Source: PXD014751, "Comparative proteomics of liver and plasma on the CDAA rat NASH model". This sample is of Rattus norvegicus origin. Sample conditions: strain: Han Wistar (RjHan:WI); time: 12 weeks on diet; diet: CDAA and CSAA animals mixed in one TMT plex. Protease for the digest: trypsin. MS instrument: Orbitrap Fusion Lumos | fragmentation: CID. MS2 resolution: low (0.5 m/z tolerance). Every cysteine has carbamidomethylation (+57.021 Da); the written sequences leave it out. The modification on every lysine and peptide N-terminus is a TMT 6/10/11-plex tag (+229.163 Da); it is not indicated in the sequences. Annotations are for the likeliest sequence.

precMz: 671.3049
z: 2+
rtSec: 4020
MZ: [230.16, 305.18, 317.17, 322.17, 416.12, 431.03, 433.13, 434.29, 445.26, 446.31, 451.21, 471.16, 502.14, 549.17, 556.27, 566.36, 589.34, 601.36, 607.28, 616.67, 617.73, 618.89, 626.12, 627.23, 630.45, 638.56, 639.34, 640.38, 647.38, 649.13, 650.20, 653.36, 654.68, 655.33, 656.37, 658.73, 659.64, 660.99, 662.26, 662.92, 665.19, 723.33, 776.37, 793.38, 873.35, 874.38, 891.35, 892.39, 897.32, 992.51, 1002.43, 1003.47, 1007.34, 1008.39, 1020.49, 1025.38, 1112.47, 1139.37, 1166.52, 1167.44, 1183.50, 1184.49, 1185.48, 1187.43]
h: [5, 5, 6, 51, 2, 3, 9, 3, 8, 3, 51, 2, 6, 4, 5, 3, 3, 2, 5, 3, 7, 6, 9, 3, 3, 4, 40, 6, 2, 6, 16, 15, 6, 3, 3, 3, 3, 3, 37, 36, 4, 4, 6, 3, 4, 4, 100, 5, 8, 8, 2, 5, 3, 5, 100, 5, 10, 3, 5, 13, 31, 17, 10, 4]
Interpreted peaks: 322.17 y2 +FR | 451.21 y3 +E | 566.36 y4 +D | 897.32 y7 +GCN | 1025.38 y8 +Q | 317.17 b1 +S | 445.26 b2 +Q | 776.37 b5 +GCN | 891.35 b6 +D | 1020.49 b7 +E | 1167.44 b8 +F | 305.18 y2-NH3 | 433.13 y3-H2O | 549.17 y4-NH3 | 1007.34 y8-H2O | 1008.39 y8-NH3 | 873.35 b6-H2O | 1002.43 b7-H2O | 1003.47 b7-NH3 | 434.29 y3-H2O M+1 | 446.31 b2 M+1 | 892.39 b6 M+1
Assignment: SQGCNDEFR
Match probability: 99%
PTMs: only the fixed ones; Formula: C51[13C]4H85N16[15N]O20S; Calculated mass: 1340.5982 Da; Precursor error: -2.2 ppm; Explained intensity: 53%; Cleavages seen: 6 of 8; Protein's organism: Rattus norvegicus; Order not fixed by the main ion series: G3-N5